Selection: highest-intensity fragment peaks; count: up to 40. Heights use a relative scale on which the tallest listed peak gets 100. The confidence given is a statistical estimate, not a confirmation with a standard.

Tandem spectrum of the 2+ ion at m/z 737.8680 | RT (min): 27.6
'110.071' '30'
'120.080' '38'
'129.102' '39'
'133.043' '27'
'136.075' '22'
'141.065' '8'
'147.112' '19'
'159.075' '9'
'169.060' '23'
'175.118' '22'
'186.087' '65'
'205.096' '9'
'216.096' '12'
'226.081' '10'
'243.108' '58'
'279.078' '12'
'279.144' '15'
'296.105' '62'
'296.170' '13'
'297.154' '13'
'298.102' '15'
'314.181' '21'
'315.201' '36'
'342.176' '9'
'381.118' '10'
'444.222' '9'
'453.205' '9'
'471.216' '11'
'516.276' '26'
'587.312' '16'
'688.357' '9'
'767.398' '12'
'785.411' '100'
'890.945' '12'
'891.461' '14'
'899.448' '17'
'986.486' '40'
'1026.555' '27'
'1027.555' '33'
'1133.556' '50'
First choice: GQGVFSNPTAGGSPAK [0.99]
Modified residues: none
Elemental formula: C63H99N19O22
Monoisotopic mass: 1473.7212 Da
Share of listed intensity explained: 61%
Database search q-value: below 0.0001
Protein's organism: Phaeodactylum tricornutum
Annotation: 120.080 imm. F, 129.102 y1-H2O, 147.112 y1, 169.060 b2-NH3, 186.087 b2, 226.081 b3-NH3, 243.108 b3, 314.181 a4, 315.201 y3, 342.176 b4, 471.216 internal PTAGGS, 516.276 y6, 587.312 y7, 688.357 y8, 767.398 y9-H2O, 785.411 y9, 899.448 y10, 986.486 y11, 1133.556 y12

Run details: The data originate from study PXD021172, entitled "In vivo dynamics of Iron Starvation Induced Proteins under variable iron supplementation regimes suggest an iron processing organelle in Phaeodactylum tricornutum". The sample material stems from Phaeodactylum tricornutum. Conditions of this sample: material: cells. Digestion of the proteins employed trypsin. Instrument: Q Exactive Plus.